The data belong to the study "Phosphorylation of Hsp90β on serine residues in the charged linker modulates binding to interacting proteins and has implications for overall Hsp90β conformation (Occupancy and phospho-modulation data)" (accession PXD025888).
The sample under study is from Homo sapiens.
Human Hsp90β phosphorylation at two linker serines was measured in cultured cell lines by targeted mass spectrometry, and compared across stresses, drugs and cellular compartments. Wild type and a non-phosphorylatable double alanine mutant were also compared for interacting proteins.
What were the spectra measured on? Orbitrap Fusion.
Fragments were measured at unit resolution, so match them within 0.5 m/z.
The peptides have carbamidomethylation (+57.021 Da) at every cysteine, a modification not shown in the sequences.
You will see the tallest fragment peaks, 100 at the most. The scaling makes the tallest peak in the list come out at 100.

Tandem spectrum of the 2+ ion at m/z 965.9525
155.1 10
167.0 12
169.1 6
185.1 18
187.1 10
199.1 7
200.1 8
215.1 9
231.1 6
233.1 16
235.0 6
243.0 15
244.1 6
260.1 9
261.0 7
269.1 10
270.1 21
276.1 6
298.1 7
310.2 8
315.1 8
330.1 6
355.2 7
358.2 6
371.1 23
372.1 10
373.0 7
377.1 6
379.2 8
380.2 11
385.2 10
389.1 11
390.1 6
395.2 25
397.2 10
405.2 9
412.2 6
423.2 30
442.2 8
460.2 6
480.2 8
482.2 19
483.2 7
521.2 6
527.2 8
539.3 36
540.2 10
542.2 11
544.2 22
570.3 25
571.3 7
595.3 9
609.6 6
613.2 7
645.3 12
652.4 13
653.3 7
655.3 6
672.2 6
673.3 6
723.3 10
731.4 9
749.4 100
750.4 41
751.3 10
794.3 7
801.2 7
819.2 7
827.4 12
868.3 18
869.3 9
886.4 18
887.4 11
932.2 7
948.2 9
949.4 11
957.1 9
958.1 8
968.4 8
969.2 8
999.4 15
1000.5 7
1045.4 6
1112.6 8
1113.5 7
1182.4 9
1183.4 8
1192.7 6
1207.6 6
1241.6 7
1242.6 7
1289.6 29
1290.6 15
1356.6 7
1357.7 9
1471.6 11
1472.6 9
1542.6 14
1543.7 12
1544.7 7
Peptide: EMQADDELLHPLGPDDK[Label:13C(6)15N(2)] (high, 99%)
Mods: a heavy SILAC label on K17 | Intensity explained: 48% | Backbone bonds with an ion: 15 of 16 | Protein: Serine/threonine-protein kinase RIO2 (RIOK2, Q9BVS4) | Position in protein: 308-324 | Order not fixed by the main ion series: E1-M2
Matched peaks: 155.1 [y_1] | 233.1 [a_2] | 243.0 [b_2-H2O] | 261.0 [b_2] | 270.1 [y_2] | 371.1 [b_3-H2O] | 385.2 [y_3] | 389.1 [b_3] | 442.2 [b_4-H2O] | 460.2 [b_4] | 482.2 [y_4] | 483.2 [y_4 isotope] | 521.2 [y_5-H2O] | 539.3 [y_5] | 540.2 [y_5 isotope] | 652.4 [y_6] | 653.3 [y_6 isotope] | 672.2 [b_6-H2O] | 673.3 [b_6-NH3] | 731.4 [y_7-H2O] | 749.4 [y_7] | 750.4 [y_7 isotope] | 801.2 [b_7-H2O] | 819.2 [b_7] | 886.4 [y_8] | 887.4 [y_8 isotope] | 932.2 [b_8] | 957.1 [precursor-H2O²⁺] | 999.4 [y_9] | 1000.5 [y_9 isotope] | 1045.4 [b_9] | 1112.6 [y_10] | 1182.4 [b_10] | 1183.4 [b_10 isotope] | 1241.6 [y_11] | 1356.6 [y_12] | 1471.6 [y_13] | 1472.6 [y_13 isotope] | 1542.6 [y_14] | 1543.7 [y_14 isotope]